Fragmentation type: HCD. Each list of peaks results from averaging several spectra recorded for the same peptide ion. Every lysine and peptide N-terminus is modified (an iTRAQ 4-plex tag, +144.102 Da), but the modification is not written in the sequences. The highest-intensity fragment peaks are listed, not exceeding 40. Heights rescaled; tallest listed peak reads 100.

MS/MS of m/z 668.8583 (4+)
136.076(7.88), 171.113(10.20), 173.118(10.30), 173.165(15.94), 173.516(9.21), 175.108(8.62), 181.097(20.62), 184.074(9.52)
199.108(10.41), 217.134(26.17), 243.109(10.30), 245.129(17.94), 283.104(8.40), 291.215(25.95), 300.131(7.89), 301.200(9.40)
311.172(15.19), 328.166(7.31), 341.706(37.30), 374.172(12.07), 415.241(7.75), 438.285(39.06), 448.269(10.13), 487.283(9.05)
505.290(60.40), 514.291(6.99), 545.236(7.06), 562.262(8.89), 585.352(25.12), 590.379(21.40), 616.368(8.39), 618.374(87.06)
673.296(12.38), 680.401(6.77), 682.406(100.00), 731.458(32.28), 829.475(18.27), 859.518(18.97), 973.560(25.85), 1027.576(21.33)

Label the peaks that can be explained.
{"y1 +K": 291.215, "y2 +F": 438.285, "y3 +F": 585.352, "y4 +P": 682.406, "y4^2": 341.706, "y5 +F": 829.475, "y5^2": 415.241, "y7 +PT": 1027.576, "y7^2": 514.291, "b2 +GV": 301.200, "b3 +F": 448.269, "b4 +G": 505.290, "b5 +I": 618.374, "b6 +I": 731.458, "b7 +Q": 859.518, "b8 +N": 973.560, "b4-H2O": 487.283, "a5": 590.379, "int(GI)": 171.113, "int(PT-H2O)": 181.097, "int(PT)": 199.108, "int(PF-CO)": 217.134, "int(QN)": 243.109, "int(PF)": 245.129, "int(NGQ)": 300.131, "int(PFE)": 374.172, "int(PFENG)": 545.236, "int(PFENGQ)": 673.296}

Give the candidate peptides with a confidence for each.
1. GVFGIIQNPFENGQPTFPFFK (confident, 99%)

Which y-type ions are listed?
y1, y2, y3, y4, y5 and y7.

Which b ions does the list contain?
b2, b3, b4, b5, b6, b7 and b8.